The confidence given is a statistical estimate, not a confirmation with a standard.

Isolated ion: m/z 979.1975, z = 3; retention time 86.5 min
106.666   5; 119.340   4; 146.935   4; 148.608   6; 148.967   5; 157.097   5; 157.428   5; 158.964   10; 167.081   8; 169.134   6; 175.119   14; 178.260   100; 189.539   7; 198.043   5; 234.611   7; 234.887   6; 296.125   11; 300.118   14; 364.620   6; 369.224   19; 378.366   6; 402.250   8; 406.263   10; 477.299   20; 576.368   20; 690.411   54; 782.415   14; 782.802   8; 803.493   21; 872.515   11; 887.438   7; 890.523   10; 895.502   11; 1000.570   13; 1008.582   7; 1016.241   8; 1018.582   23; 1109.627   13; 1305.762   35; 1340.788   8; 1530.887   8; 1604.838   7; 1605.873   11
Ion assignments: 690.411 b4; 1305.762 y12; 1018.582 b7; 803.493 b5; 576.368 b3; 477.299 b2; 369.224 y3; 782.415 y7; 300.118 PSD internal; 175.119 y1; 1109.627 y10; 1000.570 b7-H2O; 872.515 b6-H2O; 895.502 y8; 890.523 b6; 406.263 b1; 1008.582 y9
Interpretation: [TMTpro]-TAVNISQPSEPSDPVTILAENVPPR 99%
Modifications: a TMTpro tag on the N-terminus | Molecular formula: C122[13C]7H212N32[15N]2O43 | Share of listed intensity explained: 53% | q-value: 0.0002 | Protein: Titin (Ttn, A2ASS6) | Organism: Mus musculus | Order not shown by the fragments: P8-D13, P14-V15, A19-V22

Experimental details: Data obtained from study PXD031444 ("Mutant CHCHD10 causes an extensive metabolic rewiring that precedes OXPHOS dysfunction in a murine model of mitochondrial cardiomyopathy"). The specimen is from Mus musculus. Sample details: material: heart. Digestion was done with trypsin. Run on Orbitrap Fusion Lumos, fragmented with HCD.